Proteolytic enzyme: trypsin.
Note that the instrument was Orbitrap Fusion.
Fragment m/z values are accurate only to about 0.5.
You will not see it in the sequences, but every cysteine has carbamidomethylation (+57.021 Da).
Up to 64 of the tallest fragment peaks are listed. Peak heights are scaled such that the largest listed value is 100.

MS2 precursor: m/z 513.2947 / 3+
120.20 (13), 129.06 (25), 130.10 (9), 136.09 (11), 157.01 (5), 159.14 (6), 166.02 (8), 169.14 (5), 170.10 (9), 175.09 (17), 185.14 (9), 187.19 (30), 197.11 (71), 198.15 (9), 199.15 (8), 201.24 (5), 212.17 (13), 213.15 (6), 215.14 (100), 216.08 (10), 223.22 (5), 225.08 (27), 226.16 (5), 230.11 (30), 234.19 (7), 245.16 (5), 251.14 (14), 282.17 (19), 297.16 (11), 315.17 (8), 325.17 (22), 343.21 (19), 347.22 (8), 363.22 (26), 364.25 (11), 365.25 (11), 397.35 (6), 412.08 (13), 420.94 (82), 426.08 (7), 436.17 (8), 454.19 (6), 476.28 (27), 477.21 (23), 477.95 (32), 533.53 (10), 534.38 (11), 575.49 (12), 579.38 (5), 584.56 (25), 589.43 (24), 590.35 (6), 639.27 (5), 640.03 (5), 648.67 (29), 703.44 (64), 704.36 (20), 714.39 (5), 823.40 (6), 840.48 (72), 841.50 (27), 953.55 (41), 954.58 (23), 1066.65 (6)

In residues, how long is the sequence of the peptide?
Length: 14 residues.

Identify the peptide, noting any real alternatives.
EIGATIIHNLITSR (confidence 99%)

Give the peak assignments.
215.14 (a2), 420.94 (y7++), 840.48 (y7), 703.44 (y6), 953.55 (y8), 648.67 (y12++), 225.08 (b2-H2O), 841.50 (y7 13C), 476.28 (y4), 363.22 (y3), 584.56 (y10++), 589.43 (y5), 954.58 (y8 13C), 704.36 (y6 13C), 343.21 (a4), 282.17 (b3-H2O), 175.09 (y1), 575.49 (y10-H2O++), 590.35 (y5 13C), 454.19 (b5-H2O), 1066.65 (y9), 579.38 (b11-H2O++), 245.16 (y2-NH3)

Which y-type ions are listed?
y1, y3, y4, y5, y6, y7, y8, y9, y10 and y12.

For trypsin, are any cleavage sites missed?
No missed sites.

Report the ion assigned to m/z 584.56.
Peak at m/z 584.56, assigned y10++: the last 10 residues (TIIHNLITSR), charge 2+.